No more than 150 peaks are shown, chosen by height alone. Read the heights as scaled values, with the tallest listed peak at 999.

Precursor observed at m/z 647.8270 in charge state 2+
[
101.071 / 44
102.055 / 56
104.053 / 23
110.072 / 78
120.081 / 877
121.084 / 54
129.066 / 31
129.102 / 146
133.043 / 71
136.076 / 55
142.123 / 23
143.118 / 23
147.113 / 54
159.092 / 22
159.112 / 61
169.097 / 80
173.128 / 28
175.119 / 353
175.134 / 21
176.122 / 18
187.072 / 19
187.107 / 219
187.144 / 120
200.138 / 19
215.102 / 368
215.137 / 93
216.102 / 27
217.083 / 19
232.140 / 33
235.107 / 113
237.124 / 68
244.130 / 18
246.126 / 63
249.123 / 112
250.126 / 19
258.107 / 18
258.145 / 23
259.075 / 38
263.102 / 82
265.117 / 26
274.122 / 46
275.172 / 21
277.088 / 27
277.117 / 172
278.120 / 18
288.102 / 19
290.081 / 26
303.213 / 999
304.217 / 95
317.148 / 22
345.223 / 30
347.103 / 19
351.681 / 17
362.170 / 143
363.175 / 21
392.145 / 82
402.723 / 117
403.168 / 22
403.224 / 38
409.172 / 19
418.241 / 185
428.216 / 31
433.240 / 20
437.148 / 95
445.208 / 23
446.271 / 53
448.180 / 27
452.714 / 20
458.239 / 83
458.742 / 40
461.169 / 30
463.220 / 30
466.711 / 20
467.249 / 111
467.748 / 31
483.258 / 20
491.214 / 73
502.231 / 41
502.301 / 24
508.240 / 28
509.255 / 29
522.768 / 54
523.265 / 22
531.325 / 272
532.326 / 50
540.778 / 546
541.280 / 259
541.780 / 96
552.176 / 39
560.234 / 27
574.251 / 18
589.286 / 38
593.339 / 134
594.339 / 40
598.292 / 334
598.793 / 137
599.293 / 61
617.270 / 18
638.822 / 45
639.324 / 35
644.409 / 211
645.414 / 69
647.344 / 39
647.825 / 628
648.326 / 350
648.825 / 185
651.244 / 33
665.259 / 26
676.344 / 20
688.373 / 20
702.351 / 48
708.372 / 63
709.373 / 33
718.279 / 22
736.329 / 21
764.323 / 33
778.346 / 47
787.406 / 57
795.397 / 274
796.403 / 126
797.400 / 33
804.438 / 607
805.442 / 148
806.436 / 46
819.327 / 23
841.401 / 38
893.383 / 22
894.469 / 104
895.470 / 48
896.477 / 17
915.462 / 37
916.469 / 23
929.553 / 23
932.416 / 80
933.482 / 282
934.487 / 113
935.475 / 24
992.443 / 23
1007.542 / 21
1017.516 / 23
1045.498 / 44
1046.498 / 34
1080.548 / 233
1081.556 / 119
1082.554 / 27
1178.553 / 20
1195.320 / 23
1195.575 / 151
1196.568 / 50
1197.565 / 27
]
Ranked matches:
#1 VDFEC[Carbamidomethyl]ILDKR [0.99]
Molecular formula: C56H91N15O18S | Theoretical neutral mass: 1293.6387 Da | Explained intensity: 76% | Bonds covered: 9 of 9 | Protein: FAST kinase domain-containing protein 1, mitochondrial (FASTKD1, Q53R41) | Residues: 729-738 | Species: Homo sapiens | Observed mass: 1293.639 Da
Ions assigned:
m/z 102.055: Imm-E
m/z 120.081: Imm-F
m/z 121.084: Imm-F iso1
m/z 133.043: Imm-C(cam)
m/z 175.119: y1+
m/z 176.122: y1+ iso1
m/z 187.107: a2+
m/z 215.102: b2+
m/z 216.102: b2+ iso1
m/z 235.107: DF-CO internal
m/z 244.130: DK internal
m/z 246.126: C[Carbamidomethyl]I-CO internal
m/z 249.123: FE-CO internal
m/z 250.126: FE-CO internal iso1
m/z 263.102: DF internal
m/z 274.122: C[Carbamidomethyl]I internal
m/z 277.117: FE internal
m/z 278.120: FE internal iso1
m/z 290.081: EC[Carbamidomethyl] internal
m/z 303.213: y2+
m/z 304.217: y2+ iso1
m/z 362.170: b3+
m/z 363.175: b3+ iso1
m/z 392.145: DFE internal
m/z 402.723: y6++
m/z 403.168: EC[Carbamidomethyl]I internal
m/z 403.224: y6++ iso1
m/z 418.241: y3+
m/z 437.148: FEC[Carbamidomethyl] internal
m/z 458.239: y7-H2O++
m/z 458.742: y7-H2O++ iso1
m/z 463.220: a4+
m/z 467.249: y7++
m/z 467.748: y7++ iso1
m/z 491.214: b4+
m/z 502.231: C[Carbamidomethyl]ILD internal
m/z 531.325: y4+
m/z 532.326: y4+ iso1
m/z 540.778: y8++
m/z 541.280: y8++ iso1
m/z 541.780: y8++ iso2
m/z 552.176: DFEC[Carbamidomethyl] internal
m/z 589.286: y9-H2O++
m/z 598.292: y9++
m/z 598.793: y9++ iso1
m/z 599.293: y9++ iso2
m/z 638.822: prec-H2O++
m/z 639.324: prec-H2O++ iso1
m/z 644.409: y5+
m/z 645.414: y5+ iso1
m/z 647.825: prec++
m/z 648.326: prec++ iso1
m/z 648.825: prec++ iso2
m/z 651.244: b5+
m/z 736.329: a6+
m/z 764.323: b6+
m/z 787.406: y6-NH3+
m/z 804.438: y6+
m/z 805.442: y6+ iso1
m/z 806.436: y6+ iso2
m/z 915.462: y7-H2O+
m/z 916.469: y7-H2O+ iso1
m/z 933.482: y7+
m/z 934.487: y7+ iso1
m/z 935.475: y7+ iso2
m/z 992.443: b8+
m/z 1080.548: y8+
m/z 1081.556: y8+ iso1
m/z 1082.554: y8+ iso2
m/z 1178.553: y9-NH3+
m/z 1195.575: y9+
m/z 1196.568: y9+ iso1
m/z 1197.565: y9+ iso2

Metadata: Species of origin: Homo sapiens. Data acquired on Q Exactive.